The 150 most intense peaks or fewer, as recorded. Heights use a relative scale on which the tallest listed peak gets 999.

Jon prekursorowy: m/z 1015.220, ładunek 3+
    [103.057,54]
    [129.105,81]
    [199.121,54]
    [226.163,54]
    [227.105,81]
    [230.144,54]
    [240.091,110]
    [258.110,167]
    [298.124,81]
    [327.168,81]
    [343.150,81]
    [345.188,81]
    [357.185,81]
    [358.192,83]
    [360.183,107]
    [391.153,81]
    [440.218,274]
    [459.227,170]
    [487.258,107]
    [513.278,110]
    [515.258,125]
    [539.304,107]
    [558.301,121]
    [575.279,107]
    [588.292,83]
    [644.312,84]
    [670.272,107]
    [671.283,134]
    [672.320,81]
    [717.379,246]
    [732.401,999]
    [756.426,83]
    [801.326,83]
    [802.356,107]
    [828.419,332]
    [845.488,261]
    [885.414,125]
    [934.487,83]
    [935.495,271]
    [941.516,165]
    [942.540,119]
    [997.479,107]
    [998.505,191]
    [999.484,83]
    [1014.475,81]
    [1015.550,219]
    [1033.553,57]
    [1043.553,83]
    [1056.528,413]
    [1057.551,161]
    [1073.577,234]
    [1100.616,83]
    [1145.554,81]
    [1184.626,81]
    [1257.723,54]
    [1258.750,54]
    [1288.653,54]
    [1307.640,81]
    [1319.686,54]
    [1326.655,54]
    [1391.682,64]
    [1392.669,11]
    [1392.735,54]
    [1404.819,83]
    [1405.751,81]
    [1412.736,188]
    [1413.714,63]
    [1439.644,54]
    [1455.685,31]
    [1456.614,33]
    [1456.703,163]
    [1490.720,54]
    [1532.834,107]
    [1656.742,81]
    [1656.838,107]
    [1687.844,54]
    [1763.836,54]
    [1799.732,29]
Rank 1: IARGDVTDLDKLDVGAFDALIIPGGFGVAK
Estimated confidence: highly likely
PTMs: none | Elemental formula: C138H223N35O42 | Bond coverage: 11 of 29 | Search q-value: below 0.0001 | Measured neutral mass: 3042.638 Da | Residues the ladder does not order: I1-D5, V6-D8, L12-D13, G15-F17, D18-L20, P23-K30
Peaks accounted for: 358.19 (y(8)-NH3^2), 513.28 (b(5)), 515.26 (int PGGFGV), 732.40 (y(8)), 828.42 (b(8)), 845.49 (y(9)), 941.52 (b(9)), 1043.55 (b(20)^2), 1056.53 (b(10)), 1184.63 (b(11)), 1257.72 (y(13)), 1412.74 (b(13)), 1532.83 (y(16))

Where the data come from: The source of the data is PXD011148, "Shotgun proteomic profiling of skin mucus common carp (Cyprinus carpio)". Taxonomy: Cyprinus carpio. The sample: material: skin mucus; treatment: Ichthyophthirius multifiliis exposure by cohabitation; time: 1 day post-exposure; group: exposed 1 day. Digestion of the proteins employed trypsin. Spectra from TripleTOF 5600.